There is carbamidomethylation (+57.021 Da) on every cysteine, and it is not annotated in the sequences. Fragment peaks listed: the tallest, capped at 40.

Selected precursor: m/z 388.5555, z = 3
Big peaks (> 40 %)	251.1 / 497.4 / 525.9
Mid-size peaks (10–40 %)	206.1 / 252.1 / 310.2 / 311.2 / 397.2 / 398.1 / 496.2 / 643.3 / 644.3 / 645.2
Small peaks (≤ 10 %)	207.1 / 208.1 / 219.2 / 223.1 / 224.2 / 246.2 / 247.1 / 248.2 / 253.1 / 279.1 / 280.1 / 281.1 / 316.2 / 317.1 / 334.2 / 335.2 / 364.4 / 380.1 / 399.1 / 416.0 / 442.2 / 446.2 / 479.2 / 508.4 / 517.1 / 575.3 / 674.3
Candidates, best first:
* LGYRVESLAR - 0.99
Molecular formula: C51H86N16O15; Theoretical neutral mass: 1162.6459 Da; Error: -1.0 ppm; Bond coverage: 7 of 9; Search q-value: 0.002; Precursor neutral mass: 1162.645 Da
Ions assigned: 525.9 y9 2+ | 497.4 y8 2+ | 446.2 y4 | 674.3 y6 | 246.2 y2 | 316.2 b3-H2O | 334.2 b3 | 416.0 y7 2+ | 575.3 y5

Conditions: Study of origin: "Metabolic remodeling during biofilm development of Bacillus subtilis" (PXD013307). Taxon: Bacillus subtilis subsp. subtilis NCIB 3610 = ATCC 6051 = DSM 10. The sample: strain: NCIB 3610; material: pellicle biofilm cells; time: 28 h. Enzyme: trypsin. Precursors were fragmented using HCD. Fragments were measured at unit resolution, so match them within 0.5 m/z.